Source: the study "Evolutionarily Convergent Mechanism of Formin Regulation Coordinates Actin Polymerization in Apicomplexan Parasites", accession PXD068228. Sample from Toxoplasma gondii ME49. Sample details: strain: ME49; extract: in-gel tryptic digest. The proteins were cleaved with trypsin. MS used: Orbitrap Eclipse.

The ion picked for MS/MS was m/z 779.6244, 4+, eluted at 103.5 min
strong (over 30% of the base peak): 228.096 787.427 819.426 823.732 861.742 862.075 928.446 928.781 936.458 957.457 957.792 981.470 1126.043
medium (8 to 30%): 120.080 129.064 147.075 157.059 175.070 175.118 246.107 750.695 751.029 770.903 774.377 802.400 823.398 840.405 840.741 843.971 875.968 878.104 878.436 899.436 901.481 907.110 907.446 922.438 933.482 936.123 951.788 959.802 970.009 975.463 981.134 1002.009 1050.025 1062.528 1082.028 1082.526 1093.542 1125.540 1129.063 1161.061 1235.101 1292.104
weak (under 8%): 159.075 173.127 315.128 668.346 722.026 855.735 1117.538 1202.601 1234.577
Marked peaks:
- 175.118: y1
- 770.903: y12++
- 819.426: y13++
- 875.968: y14++
- 933.482: y15++
- 1002.009: y16++
- 668.346: y16+++
- 1082.028: y17++
- 1125.540: y18++
- 750.695: y18+++
- 1161.061: y19++
- 774.377: y19+++
- 823.398: y20+++
- 1292.104: y21++
- 861.742: y21+++
- 899.436: y22+++
- 928.446: y23+++
- 957.457: y24+++
- 175.070: b2
- 246.107: b3
- 787.427: y13-CH4SO++
- 843.971: y14-CH4SO++
- 901.481: y15-CH4SO++
- 970.009: y16-CH4SO++
- 1050.025: y17-CH4SO++
- 1093.542: y18-CH4SO++
- 1129.063: y19-CH4SO++
- 157.059: b2-H2O
- 228.096: b3-H2O
- 315.128: b4-H2O
- 147.075: a2
- 159.075: int(SA)
- 120.080: imm. F
- 751.029: y18+++ isotope
- 823.732: y20+++ isotope
- 862.075: y21+++ isotope
- 928.781: y23+++ isotope
- 957.792: y24+++ isotope
- 1082.526: y17++ isotope
- 1126.043: y18++ isotope
Proposed sequence: SSASSLDFASC[+57.0215]HDIPEQFREM[+15.9949]IVGFLR (99%)
Chemical formula: C135H207N37O44S2 | Precursor mass error: +4.7 ppm | Share of listed intensity explained: 74% | Observed mass: 3114.468 Da | Order not shown by the fragments: E16-L26